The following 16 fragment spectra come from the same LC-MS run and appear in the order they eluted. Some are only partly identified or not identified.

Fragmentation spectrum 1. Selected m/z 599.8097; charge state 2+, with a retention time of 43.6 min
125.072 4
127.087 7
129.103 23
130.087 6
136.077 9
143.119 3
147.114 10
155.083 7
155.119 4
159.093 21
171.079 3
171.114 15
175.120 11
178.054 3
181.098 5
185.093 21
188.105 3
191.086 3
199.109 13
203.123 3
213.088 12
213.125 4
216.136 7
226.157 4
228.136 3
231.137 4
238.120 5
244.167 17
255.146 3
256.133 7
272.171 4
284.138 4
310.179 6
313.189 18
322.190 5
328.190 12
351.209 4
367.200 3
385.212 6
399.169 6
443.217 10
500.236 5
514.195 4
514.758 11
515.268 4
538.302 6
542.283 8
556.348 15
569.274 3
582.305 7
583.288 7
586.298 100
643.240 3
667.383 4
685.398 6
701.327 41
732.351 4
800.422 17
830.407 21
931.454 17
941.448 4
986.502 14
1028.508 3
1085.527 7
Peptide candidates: not identified

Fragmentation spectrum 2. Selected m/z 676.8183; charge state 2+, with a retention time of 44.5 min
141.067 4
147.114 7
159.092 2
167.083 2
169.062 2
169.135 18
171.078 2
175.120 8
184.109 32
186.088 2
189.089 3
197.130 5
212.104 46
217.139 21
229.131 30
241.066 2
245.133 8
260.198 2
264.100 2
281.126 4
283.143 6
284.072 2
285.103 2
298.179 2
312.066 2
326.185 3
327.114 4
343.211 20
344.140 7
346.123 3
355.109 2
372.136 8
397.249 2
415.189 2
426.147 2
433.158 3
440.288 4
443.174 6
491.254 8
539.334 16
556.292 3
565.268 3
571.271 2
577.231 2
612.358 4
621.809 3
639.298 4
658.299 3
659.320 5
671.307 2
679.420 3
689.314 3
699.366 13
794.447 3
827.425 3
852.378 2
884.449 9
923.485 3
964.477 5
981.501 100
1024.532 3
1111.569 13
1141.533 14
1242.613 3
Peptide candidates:
- (+26)-NAC(cam)PGQC(cam)PVPAR - 85%
- another sequence or form - 15%
Share of listed intensity explained: 74%
Bond coverage: 9 of 11
Ions assigned:
  981.501 y9
  212.104 b2
  184.109 a2
  229.131 y2-NH3
  343.211 y3
  169.135 int PV-CO
  539.334 y5
  1141.533 y10
  699.366 y6
  884.449 y8
  175.120 y1
  372.136 b3
  491.254 y9²⁺
  344.140 a3
  443.174 int C(cam)PGQ
  283.143 int PGQ
  197.130 int PV
  964.477 y9-NH3
  639.298 int PGQC(cam)PV
  141.067 b1
  326.185 y3-NH3
  827.425 y7
  346.123 int GQC(cam)
  186.088 int GQ
  355.109 b3-NH3
  571.271 y10²⁺

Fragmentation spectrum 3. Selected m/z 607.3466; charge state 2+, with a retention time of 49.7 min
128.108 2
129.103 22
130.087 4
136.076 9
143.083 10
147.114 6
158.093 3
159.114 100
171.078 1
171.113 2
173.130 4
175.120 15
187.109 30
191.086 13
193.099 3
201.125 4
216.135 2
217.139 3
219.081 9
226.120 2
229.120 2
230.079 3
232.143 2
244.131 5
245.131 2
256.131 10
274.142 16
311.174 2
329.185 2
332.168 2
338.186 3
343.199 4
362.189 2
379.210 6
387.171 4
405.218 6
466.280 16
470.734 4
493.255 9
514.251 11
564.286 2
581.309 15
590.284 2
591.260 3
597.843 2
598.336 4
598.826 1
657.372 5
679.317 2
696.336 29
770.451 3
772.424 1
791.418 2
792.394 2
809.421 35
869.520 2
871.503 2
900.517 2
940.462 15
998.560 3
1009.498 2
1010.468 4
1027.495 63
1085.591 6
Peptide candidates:
- KSEVITNVVN(-nh3)K - 40%
- another sequence or form - 60%
Ions assigned:
  129.103 y1-H2O
  1085.591 y10
  147.114 y1
  244.131 y2
  343.199 y3
  598.336 precursor-H2O²⁺
  130.087 y1-NH3
  770.451 y7
  998.560 y9
  869.520 y8
  216.135 b2
  226.120 y2-H2O
  329.185 y6²⁺
  772.424 b7

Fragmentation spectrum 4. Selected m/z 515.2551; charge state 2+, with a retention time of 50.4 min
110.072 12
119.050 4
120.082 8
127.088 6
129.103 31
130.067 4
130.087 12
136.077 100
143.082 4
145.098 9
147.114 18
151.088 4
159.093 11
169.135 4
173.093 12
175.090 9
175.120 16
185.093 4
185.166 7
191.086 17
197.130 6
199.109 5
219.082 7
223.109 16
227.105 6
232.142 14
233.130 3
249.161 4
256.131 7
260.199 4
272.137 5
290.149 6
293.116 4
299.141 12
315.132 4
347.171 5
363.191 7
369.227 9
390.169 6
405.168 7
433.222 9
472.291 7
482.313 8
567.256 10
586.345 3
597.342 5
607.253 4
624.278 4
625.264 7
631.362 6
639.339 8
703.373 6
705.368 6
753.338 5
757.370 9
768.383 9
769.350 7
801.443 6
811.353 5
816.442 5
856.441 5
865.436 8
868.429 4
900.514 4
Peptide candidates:
- YPEYISEK via the M+1 peak - 99%
Share of listed intensity explained: 37%
Bond coverage: 5 of 7
Species: Bombyx mori
Ions assigned:
  136.077 imm. Y
  129.103 y1-H2O
  147.114 y1
  130.087 y1-NH3
  433.222 y7²⁺
  768.383 y6
  639.339 y5
  865.436 y7
  363.191 y3
  390.169 b3
  233.130 a2

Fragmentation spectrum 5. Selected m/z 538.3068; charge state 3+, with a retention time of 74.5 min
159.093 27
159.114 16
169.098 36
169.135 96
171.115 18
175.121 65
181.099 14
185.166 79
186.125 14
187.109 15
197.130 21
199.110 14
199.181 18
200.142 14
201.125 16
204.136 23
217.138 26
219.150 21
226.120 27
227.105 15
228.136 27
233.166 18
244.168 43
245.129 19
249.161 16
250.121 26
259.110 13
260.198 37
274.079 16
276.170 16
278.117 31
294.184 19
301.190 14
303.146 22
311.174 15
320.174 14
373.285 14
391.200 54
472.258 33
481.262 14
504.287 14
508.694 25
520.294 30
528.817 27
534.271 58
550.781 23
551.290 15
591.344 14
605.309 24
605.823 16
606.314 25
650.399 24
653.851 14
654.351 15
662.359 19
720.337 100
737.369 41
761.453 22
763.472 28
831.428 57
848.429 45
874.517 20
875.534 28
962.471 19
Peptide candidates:
- YRVDADKINYLIK via the M+2 peak - 99%
Share of listed intensity explained: 29%
Bond coverage: 8 of 12
Species: Bombyx mori
Ions assigned:
  720.337 b6
  534.271 b4
  391.200 int INY
  848.429 b7
  260.198 y2
  472.258 b8-H2O²⁺
  763.472 y6
  606.314 b5+i
  650.399 y5
  605.309 b5
  303.146 b2-NH3
  320.174 b2
  481.262 b8²⁺
  504.287 int INYL
  373.285 y3

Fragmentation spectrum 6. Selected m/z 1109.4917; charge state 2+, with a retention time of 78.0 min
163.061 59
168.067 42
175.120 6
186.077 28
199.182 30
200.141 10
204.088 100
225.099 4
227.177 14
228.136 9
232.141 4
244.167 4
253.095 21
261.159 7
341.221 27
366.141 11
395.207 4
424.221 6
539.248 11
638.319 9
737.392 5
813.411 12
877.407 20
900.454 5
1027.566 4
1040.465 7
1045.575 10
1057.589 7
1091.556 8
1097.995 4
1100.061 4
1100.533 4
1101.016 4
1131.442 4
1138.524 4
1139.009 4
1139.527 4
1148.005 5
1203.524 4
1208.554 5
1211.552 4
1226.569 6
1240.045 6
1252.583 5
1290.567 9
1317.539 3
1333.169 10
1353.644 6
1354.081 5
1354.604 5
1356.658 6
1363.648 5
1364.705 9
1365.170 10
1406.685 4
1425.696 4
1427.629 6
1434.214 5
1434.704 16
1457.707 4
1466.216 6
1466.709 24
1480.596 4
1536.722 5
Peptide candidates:
- DHNSGTYNNQWYVVDYNK via the M+1 peak - 90%
Share of listed intensity explained: 12%
Bond coverage: 8 of 17
Species: Bombyx mori
Ions assigned:
  253.095 b2
  539.248 y4
  638.319 y5
  261.159 y2
  424.221 y3
  737.392 y6
  900.454 y7
  225.099 a2
  1131.442 b10
  1480.596 b12
  1317.539 b11

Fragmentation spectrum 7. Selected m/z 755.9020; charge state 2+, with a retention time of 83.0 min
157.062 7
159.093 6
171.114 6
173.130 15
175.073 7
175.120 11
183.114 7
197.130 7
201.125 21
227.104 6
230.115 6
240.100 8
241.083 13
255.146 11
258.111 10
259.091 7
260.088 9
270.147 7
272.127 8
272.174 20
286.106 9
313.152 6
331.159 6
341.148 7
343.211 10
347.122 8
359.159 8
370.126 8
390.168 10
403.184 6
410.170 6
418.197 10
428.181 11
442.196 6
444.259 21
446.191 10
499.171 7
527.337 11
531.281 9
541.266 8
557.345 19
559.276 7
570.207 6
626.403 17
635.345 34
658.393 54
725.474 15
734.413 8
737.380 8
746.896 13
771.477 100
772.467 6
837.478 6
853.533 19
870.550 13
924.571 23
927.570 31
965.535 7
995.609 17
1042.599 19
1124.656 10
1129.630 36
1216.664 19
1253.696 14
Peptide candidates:
- QEEEAAQVVAALPR - 99%
Share of listed intensity explained: 29%
Bond coverage: 10 of 13
Species: Bombyx mori
Ions assigned:
  924.571 y9
  272.174 y2
  853.533 y8
  995.609 y10
  626.403 y6
  725.474 y7
  1253.696 y12
  241.083 b2-NH3
  746.896 precursor-H2O²⁺
  255.146 y2-NH3
  175.120 y1
  527.337 y5
  1124.656 y11
  258.111 b2
  240.100 b2-H2O
  272.127 int EAA
  359.159 a3
  370.126 b3-NH3
  499.171 b4-NH3
  230.115 a2
  570.207 b5-NH3

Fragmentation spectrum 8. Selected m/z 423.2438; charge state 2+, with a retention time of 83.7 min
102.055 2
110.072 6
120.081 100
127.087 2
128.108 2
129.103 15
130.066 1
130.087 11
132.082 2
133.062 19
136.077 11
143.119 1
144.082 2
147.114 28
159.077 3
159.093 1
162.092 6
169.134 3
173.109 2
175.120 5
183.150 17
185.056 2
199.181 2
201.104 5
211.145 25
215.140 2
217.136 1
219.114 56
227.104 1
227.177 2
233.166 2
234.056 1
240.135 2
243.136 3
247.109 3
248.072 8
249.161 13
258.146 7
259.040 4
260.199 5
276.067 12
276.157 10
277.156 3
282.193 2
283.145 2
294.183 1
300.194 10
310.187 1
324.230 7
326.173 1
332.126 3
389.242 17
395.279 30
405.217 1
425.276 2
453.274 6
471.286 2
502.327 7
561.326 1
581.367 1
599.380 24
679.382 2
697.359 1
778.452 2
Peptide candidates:
- (ac)-GFPIIEK - 85%
- another sequence or form - 15%
Share of listed intensity explained: 67%
Bond coverage: 5 of 6
Ions assigned:
  120.081 imm. F
  219.114 a2
  147.114 y1
  211.145 int PI
  599.380 y5
  389.242 y3
  183.150 int PI-CO
  129.103 y1-H2O
  130.087 y1-NH3
  276.157 y2
  300.194 y5²⁺
  258.146 y2-H2O
  324.230 int PII
  502.327 y4
  453.274 int PIIE
  243.136 int IE
  247.109 b2
  199.181 int II-CO
  227.177 int II
  215.140 int IE-CO
  102.055 imm. E
  581.367 y5-H2O

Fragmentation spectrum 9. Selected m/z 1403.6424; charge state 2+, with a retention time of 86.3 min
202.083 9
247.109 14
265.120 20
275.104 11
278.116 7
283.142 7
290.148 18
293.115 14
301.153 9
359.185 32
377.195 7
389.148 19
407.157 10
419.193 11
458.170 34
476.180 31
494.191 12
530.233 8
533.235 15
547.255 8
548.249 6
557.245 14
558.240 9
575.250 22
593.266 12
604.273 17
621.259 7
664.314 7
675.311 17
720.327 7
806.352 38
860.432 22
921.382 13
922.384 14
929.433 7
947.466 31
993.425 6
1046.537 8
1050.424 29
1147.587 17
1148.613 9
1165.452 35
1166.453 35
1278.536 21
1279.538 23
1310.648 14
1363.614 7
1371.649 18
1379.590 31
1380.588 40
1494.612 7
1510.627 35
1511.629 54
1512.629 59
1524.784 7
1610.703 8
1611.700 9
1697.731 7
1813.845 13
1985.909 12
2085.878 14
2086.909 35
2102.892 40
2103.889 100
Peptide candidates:
- KM(ox)ETDVTGDC(cam)ETLYTVSPVASEW(ox)R - 75%
- another sequence or form - 25%
Ions assigned:
  359.185 y2-H2O
  947.466 y8
  860.432 y7
  1371.649 precursor-CH4SO²⁺
  1147.587 y10
  1310.648 y11
  1813.845 y15
  593.266 y4
  1985.909 y17
  1046.537 y9
  377.195 y2
  664.314 y5
  621.259 b5
  720.327 b6
  929.433 b9-CH4SO
  1524.784 y13
  993.425 b9

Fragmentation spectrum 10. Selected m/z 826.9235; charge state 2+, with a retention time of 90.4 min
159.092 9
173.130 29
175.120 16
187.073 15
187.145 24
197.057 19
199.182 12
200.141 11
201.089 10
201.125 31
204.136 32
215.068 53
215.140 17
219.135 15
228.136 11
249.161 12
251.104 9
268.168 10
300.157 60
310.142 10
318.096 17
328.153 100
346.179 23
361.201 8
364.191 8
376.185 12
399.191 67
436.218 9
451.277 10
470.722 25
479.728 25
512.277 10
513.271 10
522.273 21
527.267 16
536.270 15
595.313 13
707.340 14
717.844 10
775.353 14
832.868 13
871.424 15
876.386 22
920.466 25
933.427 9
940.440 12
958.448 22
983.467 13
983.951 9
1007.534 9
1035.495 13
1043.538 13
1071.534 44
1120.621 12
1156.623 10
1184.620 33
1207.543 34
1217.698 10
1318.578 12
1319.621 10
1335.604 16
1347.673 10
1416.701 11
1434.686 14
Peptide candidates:
- AEAM(ox)RPAQSILYSLS - 95%
- AEAMRP(ox)AQSILYSLS - 5%
These differ only in where the modification sits.
Share of listed intensity explained: 30%
Bond coverage: 7 of 14
Species: Bombyx mori
Ions assigned, assuming the first:
  1071.534 b10
  1184.620 b11
  201.125 y2-H2O
  479.728 b9²⁺
  470.722 b9-H2O²⁺
  346.179 int LYS-H2O
  958.448 b9
  527.267 b10-H2O²⁺
  536.270 b10²⁺
  219.135 y2
  871.424 b8
  1043.538 a10
  1120.621 b11-CH4SO
  940.440 b9-H2O
  1416.701 b13-H2O
  1347.673 b12
  1156.623 a11
  201.089 b2
  436.218 b8²⁺
  1007.534 b10-CH4SO
  364.191 int LYS

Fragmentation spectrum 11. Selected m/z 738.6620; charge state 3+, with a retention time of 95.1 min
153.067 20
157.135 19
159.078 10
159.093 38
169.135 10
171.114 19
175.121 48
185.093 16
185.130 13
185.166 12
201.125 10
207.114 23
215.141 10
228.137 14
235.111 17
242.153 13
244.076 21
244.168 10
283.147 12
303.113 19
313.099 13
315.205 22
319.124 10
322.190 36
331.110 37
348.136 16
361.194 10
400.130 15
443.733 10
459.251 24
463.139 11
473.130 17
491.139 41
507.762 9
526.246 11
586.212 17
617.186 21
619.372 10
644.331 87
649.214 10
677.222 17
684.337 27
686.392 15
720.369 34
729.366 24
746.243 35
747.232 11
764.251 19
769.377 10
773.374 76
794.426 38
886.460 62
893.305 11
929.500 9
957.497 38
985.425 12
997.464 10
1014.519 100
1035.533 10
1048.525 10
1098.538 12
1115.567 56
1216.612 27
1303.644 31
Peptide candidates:
- (+26)-C(cam)GSC(cam)WSFSTTGALEGQHFR - 90%
Share of listed intensity explained: 67%
Bond coverage: 16 of 18
Ions assigned:
  1014.519 y9
  644.331 y5
  773.374 y6
  886.460 y7
  1115.567 y10
  175.121 y1
  491.139 b4
  159.093 imm. W
  957.497 y8
  331.110 b3
  322.190 y2
  746.243 b6-H2O
  1303.644 y12
  1216.612 y11
  459.251 y3
  207.114 int SF-CO
  244.076 b2
  764.251 b6
  303.113 a3
  157.135 int AL-CO
  473.130 b4-H2O
  235.111 int SF
  677.222 b5
  313.099 b3-H2O
  185.130 int AL
  242.153 int GAL
  1098.538 y10-NH3
  893.305 b7-H2O
  159.078 int TG
  769.377 y14²⁺
  443.733 y7²⁺
  507.762 y9²⁺

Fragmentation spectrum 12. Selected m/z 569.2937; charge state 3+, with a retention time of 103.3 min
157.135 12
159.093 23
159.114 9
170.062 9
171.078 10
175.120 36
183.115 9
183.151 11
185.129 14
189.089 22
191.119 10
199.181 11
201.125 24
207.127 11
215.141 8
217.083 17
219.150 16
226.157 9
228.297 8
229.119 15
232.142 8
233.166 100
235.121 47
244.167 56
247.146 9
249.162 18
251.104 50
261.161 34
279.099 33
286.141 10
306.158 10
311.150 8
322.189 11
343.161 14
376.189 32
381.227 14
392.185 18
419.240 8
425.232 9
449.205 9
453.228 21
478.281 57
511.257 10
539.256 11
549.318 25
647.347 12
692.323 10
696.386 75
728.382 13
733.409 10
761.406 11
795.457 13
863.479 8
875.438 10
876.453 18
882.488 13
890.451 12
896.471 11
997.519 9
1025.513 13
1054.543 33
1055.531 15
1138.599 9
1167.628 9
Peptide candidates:
- FLDYLGDSVFAPHPK - 75%
- another sequence or form - 25%
Ions assigned:
  233.166 a2
  696.386 y6
  478.281 y4
  244.167 y2
  251.104 int DY-CO
  235.121 int PH
  261.161 b2
  1054.543 y10
  279.099 int DY
  376.189 b3
  549.318 y5
  201.125 int LD-CO
  453.228 int FAPH
  392.185 int LDY
  219.150 int VF-CO
  229.119 int LD
  381.227 y3
  795.457 y7
  882.488 y8
  539.256 b4
  207.127 int PH-CO
  286.141 int LGD
  511.257 a4
  306.158 int APH
  191.119 y3²⁺
  247.146 int VF
  226.157 y2-H2O
  449.205 int DYLG
  997.519 y9
  1167.628 y11

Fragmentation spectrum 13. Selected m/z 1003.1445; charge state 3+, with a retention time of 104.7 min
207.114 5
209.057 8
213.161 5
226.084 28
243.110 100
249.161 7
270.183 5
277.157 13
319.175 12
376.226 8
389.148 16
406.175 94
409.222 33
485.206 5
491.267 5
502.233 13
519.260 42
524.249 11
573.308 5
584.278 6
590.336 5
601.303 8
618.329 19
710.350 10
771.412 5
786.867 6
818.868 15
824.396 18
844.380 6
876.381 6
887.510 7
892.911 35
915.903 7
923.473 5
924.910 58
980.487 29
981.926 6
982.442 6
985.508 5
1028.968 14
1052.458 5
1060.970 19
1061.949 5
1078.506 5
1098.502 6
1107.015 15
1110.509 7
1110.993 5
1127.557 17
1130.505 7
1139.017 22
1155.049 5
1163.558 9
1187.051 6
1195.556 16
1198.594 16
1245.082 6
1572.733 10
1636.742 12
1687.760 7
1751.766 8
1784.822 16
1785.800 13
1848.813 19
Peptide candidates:
- NQYLVLGVGTNPN(-nh3)GDHM(ox)AFGVNSVDSFR - 65%
- NQYLVLGVGTNPN(-nh3)GDH(ox)MAFGVNSVDSFR - 5%
- another sequence or form - 30%
These differ only in where the modification sits.
Ions assigned, assuming the first:
  243.110 b2
  406.175 b3
  924.910 y17²⁺
  519.260 b4
  892.911 y17-CH4SO²⁺
  409.222 y3
  980.487 y9
  226.084 b2-NH3
  1139.017 y22²⁺
  618.329 b5
  1060.970 y20²⁺
  1848.813 y17
  824.396 y7
  1127.557 y10
  1784.822 y17-CH4SO
  1198.594 y11
  389.148 b3-NH3
  1195.556 y23²⁺
  818.868 y15-H2O²⁺
  1107.015 y22-CH4SO²⁺
  1028.968 y20-CH4SO²⁺
  502.233 b4-NH3
  277.157 int YL
  1636.742 y15-H2O
  524.249 y4
  710.350 y6
  1163.558 y23-CH4SO²⁺
  601.303 b5-NH3
  1751.766 y16
  376.226 int YLV
  1130.505 y22-NH3²⁺
  915.903 y17-H2O²⁺
  1110.509 y21²⁺
  1687.760 y16-CH4SO
  249.161 int YL-CO
  887.510 b8
  981.926 y18²⁺
  1187.051 y23-NH3²⁺
  876.381 y16²⁺
  1245.082 y24²⁺
  844.380 y16-CH4SO²⁺
  213.161 int LV
  1052.458 y20-NH3²⁺
  923.473 y8
  491.267 a4
  590.336 a5
  270.183 int VLG
  1078.506 y21-CH4SO²⁺
  771.412 b7-NH3

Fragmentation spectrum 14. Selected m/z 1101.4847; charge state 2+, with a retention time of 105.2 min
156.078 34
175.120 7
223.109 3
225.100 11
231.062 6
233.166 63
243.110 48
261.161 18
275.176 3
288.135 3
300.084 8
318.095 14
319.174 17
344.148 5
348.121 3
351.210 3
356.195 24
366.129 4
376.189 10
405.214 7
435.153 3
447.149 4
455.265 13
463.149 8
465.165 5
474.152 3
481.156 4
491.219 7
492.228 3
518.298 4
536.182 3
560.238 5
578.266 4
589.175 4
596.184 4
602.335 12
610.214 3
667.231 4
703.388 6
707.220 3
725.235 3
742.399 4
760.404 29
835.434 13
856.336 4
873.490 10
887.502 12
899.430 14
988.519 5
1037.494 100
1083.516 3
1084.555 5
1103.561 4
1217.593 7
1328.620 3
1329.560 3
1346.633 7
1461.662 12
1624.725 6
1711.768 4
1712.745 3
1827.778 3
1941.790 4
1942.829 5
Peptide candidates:
- FIDDSYDEDNDIGTFVISH - 99%
Share of listed intensity explained: 61%
Bond coverage: 16 of 18
Ions assigned:
  233.166 a2
  243.110 y2
  156.078 y1
  760.404 y7
  356.195 y3
  261.161 b2
  318.095 int DDS
  455.265 y4
  1461.662 y13
  602.335 y5
  225.100 y2-H2O
  873.490 y8
  376.189 b3
  300.084 int DDS-H2O
  405.214 int GTFV
  1217.593 y11
  491.219 b4
  1346.633 y12
  703.388 y6
  1624.725 y14
  231.062 int DD
  1084.555 y10-H2O
  988.519 y9
  344.148 int IDD
  560.238 b5-H2O
  1942.829 b17-NH3
  366.129 int DSY
  1711.768 y15
  856.336 b7
  742.399 y7-H2O
  348.121 int DSY-H2O
  474.152 int DEDN
  1328.620 y12-H2O

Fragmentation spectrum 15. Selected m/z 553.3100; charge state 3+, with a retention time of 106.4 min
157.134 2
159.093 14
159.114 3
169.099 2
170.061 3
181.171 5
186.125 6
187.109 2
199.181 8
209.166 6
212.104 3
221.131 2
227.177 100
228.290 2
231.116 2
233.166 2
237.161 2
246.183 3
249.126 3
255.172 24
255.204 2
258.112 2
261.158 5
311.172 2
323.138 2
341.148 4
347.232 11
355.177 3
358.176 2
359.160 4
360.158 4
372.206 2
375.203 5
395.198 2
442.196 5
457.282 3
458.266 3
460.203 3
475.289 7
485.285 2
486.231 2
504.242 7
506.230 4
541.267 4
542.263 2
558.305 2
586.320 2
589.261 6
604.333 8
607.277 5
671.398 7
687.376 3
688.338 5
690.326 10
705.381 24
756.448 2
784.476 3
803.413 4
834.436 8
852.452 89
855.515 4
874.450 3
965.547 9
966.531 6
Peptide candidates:
- VSWK(cam)LIALWENNK - 70%
- another sequence or form - 30%
Ions assigned:
  159.093 imm. W
  690.326 y5
  504.242 y4
  671.398 b5
  375.203 y3
  261.158 y2
  855.515 b7
  803.413 y6
  159.114 a2
  874.450 y7
  784.476 b6
  355.177 b3-H2O
  169.099 b2-H2O
  187.109 b2
  486.231 y4-H2O
  558.305 b4
  358.176 y3-NH3

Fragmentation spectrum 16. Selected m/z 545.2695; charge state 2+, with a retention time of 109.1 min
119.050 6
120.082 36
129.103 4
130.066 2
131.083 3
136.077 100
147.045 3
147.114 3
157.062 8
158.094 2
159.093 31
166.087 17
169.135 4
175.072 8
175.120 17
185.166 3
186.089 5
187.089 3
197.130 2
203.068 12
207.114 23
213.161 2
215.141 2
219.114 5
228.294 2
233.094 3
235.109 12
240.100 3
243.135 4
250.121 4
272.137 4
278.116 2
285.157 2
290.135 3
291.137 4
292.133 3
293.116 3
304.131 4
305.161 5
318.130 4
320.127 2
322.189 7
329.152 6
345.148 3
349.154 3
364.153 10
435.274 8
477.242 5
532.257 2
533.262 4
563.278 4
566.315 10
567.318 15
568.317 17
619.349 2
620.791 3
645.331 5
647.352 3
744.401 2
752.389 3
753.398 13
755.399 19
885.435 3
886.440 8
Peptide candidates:
- AYELVANYF - 75%
- another sequence or form - 25%
Ions assigned:
  136.077 imm. Y
  120.082 imm. F
  207.114 a2
  166.087 y1
  235.109 b2
  364.153 b3
  329.152 y2
  186.089 int AN
  477.242 b4
  243.135 int EL
  250.121 int NY-CO
  293.116 int YE
  349.154 int ANY
  185.166 int LV-CO
  285.157 int VAN
  158.094 int AN-CO
  278.116 int NY
  215.141 int EL-CO
  213.161 int LV

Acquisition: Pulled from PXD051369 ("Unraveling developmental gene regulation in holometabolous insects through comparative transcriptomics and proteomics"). Taxonomy: Bombyx mori. Conditions of this sample: material: whole animal; time: egg, freshly laid (white); stage: egg. The proteins were cleaved with trypsin. MS/MS on Orbitrap Exploris 480, fragmentation by HCD.